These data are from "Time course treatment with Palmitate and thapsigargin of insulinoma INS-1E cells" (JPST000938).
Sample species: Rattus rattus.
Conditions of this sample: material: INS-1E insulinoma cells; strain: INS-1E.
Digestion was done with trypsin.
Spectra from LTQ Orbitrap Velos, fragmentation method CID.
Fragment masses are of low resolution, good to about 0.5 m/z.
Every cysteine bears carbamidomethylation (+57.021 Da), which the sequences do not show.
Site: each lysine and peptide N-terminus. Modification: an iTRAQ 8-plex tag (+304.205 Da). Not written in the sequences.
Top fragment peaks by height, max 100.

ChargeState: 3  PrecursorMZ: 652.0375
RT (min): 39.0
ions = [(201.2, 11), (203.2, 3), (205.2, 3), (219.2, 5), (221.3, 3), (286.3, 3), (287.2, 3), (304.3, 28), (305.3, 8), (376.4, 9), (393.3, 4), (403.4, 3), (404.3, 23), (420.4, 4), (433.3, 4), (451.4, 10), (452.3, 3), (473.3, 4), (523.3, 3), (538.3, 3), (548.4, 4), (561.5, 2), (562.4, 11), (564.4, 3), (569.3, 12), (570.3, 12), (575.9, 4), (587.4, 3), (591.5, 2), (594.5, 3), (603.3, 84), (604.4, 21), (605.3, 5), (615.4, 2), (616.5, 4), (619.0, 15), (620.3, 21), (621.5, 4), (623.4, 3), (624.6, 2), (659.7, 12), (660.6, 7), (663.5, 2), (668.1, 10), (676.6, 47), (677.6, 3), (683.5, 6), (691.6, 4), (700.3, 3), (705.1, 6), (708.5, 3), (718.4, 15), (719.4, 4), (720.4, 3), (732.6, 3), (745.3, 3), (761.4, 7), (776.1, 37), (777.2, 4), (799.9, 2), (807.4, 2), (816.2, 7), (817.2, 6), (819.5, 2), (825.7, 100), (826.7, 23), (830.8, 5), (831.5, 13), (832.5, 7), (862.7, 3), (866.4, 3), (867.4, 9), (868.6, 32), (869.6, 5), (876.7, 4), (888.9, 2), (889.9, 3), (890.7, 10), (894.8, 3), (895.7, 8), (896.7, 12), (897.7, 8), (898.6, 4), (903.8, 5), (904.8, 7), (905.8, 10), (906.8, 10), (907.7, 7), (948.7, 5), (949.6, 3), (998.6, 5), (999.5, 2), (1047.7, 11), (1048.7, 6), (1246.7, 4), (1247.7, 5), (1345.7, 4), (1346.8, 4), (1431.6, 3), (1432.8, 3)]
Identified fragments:
* 304.3 = y_2+
* 433.3 = y_3+
* 603.3 = y_5+
* 718.4 = y_6+
* 831.5 = y_7+
* 732.6 = y_10++
* 776.1 = y_11++
* 404.3 = b_1+
* 620.3 = b_3+
* 691.6 = b_4+
* 562.4 = b_5++
* 619.0 = b_6++
* 676.6 = b_7++
* 705.1 = b_8++
* 825.7 = b_10++
* 890.7 = b_11++
* 473.3 = b_2-H2O+
* 376.4 = a_1+
* 668.1 = y_9++ or b_7-NH3++
* 604.4 = y_5+ iso1
* 719.4 = y_6+ iso1
* 832.5 = y_7+ iso1
Call: VSEAKIDGIEER - confident
PTMs: only the fixed ones
Molecular formula: C70[13C]14H144N22[15N]2O28
Monoisotopic mass: 1953.0992 Da
Precursor error: -4.4 ppm
Matched intensity: 53%
Bond coverage: 11 of 11
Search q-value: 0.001
Order taken from the database: none